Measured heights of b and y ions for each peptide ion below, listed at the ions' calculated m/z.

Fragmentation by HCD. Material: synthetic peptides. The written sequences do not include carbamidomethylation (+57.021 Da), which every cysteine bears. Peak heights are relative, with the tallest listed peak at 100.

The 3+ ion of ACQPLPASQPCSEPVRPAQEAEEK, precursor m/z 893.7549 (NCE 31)
[
147.113: 4 <y1>
232.075: 38 <b2>
276.155: 7 <y2>
360.134: 19 <b3>
405.198: 2 <y3>
457.186: 8 <b4>
476.235: 7 <y4>
570.270: 4 <b5>
605.278: 3 <y5>
627.328: 5 <y11²⁺>
815.380: 1 <y14²⁺>
863.907: 42 <y15²⁺>
901.426: 6 <y8>
927.936: 2 <y16²⁺>
971.452: 14 <y17²⁺>
1006.971: 8 <y18²⁺>
1037.994: 2 <b19²⁺>
1055.497: 100 <y19²⁺>
1057.527: 5 <y9>
1112.039: 7 <y20²⁺>
1160.566: 30 <y21²⁺>
1224.595: 1 <y22²⁺>
1253.648: 14 <y11>
1382.691: 2 <y12>
1469.723: 3 <y13>
1726.807: 25 <y15>
]

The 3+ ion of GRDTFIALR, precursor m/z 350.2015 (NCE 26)
[
175.119: 15 <y1>
180.124: 2 <y3²⁺>
214.130: 1 <b2>
236.666: 3 <y4²⁺>
288.203: 15 <y2>
289.140: 1 <b5²⁺>
329.157: 3 <b3>
345.682: 1 <b6²⁺>
359.240: 100 <y3>
430.204: 21 <b4>
472.324: 34 <y4>
577.273: 50 <b5>
619.393: 1 <y5>
690.357: 3 <b6>
761.394: 1 <b7>
]

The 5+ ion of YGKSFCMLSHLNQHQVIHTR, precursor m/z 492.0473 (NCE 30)
[
175.119: 17 <y1>
207.116: 46 <y3²⁺>
263.658: 6 <y4²⁺>
276.167: 25 <y2>
372.163: 14 <b6²⁺>
377.222: 16 <y6²⁺>
413.226: 65 <y3>
445.751: 32 <y7²⁺>
461.585: 36 <y11³⁺>
490.596: 100 <y12³⁺>
526.310: 77 <y4>
528.290: 37 <y13³⁺>
566.802: 35 <y9²⁺>
571.970: 50 <y14³⁺>
583.287: 13 <b5>
611.284: 13 <b15³⁺>
623.344: 49 <y10²⁺>
625.378: 54 <y5>
674.337: 19 <y16³⁺>
691.874: 32 <y11²⁺>
703.347: 85 <y17³⁺>
735.390: 61 <y12²⁺>
743.318: 16 <b6>
753.437: 32 <y6>
791.932: 21 <y13²⁺>
857.452: 16 <y14²⁺>
874.359: 11 <b7>
937.467: 10 <y15²⁺>
]

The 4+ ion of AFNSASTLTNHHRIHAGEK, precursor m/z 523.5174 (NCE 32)
[
147.113: 30 <y1>
219.113: 26 <b2>
404.214: 12 <y4>
474.262: 7 <y8²⁺>
517.599: 12 <b14³⁺>
534.282: 24 <y14³⁺>
541.273: 8 <y5>
557.961: 7 <y15³⁺>
599.813: 13 <y10²⁺>
650.337: 40 <y11²⁺>
706.879: 30 <y12²⁺>
757.403: 41 <y13²⁺>
792.389: 25 <b8>
800.919: 100 <y14²⁺>
836.437: 49 <y15²⁺>
879.943: 20 <b16²⁺>
879.953: 20 <y16²⁺>
947.517: 8 <y8>
]

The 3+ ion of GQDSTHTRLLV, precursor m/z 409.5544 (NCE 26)
[
118.086: 8 <y1>
186.087: 19 <b2>
231.170: 4 <y2>
301.114: 1 <b3>
369.735: 16 <y6²⁺>
420.259: 11 <y7²⁺>
463.775: 17 <y8²⁺>
500.355: 6 <y4>
521.288: 100 <y9²⁺>
555.289: 3 <b10²⁺>
585.317: 1 <y10²⁺>
601.403: 26 <y5>
738.462: 11 <y6>
839.510: 3 <y7>
]

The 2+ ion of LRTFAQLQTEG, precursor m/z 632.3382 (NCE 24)
[
205.082: 20 <y2>
270.192: 8 <b2>
306.130: 72 <y3>
359.206: 10 <b6²⁺>
371.240: 4 <b3>
415.748: 26 <b7²⁺>
434.188: 21 <y4>
479.777: 30 <b8²⁺>
518.309: 13 <b4>
530.301: 63 <b9²⁺>
547.272: 13 <y5>
589.346: 24 <b5>
594.822: 25 <b10²⁺>
675.331: 5 <y6>
717.404: 66 <b6>
746.368: 2 <y7>
830.488: 69 <b7>
958.547: 100 <b8>
1059.595: 38 <b9>
]

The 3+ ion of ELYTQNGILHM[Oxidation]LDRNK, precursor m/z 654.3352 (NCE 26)
[
147.113: 7 <y1>
243.134: 20 <b2>
406.197: 3 <b3>
417.257: 2 <y3>
465.235: 3 <y7²⁺>
507.245: 2 <b4>
521.777: 5 <y8²⁺>
578.319: 2 <y9²⁺>
606.830: 20 <y10²⁺>
663.851: 53 <y11²⁺>
727.880: 48 <y12²⁺>
778.404: 100 <y13²⁺>
792.403: 3 <y6>
850.925: 6 <b14²⁺>
859.936: 87 <y14²⁺>
916.478: 3 <y15²⁺>
]

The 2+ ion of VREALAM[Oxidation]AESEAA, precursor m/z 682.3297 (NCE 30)
[
161.092: 79 <y2>
256.177: 7 <b2>
320.692: 4 <b6²⁺>
377.167: 13 <y4>
385.219: 7 <b3>
394.210: 73 <b7²⁺>
429.729: 63 <b8²⁺>
456.257: 20 <b4>
494.250: 60 <b9²⁺>
537.766: 47 <b10²⁺>
569.341: 59 <b5>
577.246: 4 <y6>
602.287: 26 <b11²⁺>
637.806: 13 <b12²⁺>
640.378: 59 <b6>
724.282: 2 <y7>
787.413: 80 <b7>
795.319: 2 <y8>
858.450: 52 <b8>
987.493: 100 <b9>
1074.525: 32 <b10>
1203.567: 51 <b11>
1274.604: 2 <b12>
]

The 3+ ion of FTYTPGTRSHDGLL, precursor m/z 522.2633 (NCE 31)
[
132.102: 5 <y1>
245.186: 1 <y2>
249.123: 23 <b2>
302.207: 1 <y3>
478.251: 2 <y9²⁺>
526.778: 100 <y10²⁺>
577.302: 30 <y11²⁺>
658.833: 21 <y12²⁺>
660.802: 1 <b12²⁺>
709.357: 14 <y13²⁺>
797.426: 1 <y7>
898.474: 1 <y8>
955.496: 6 <y9>
1052.548: 45 <y10>
1153.596: 5 <y11>
]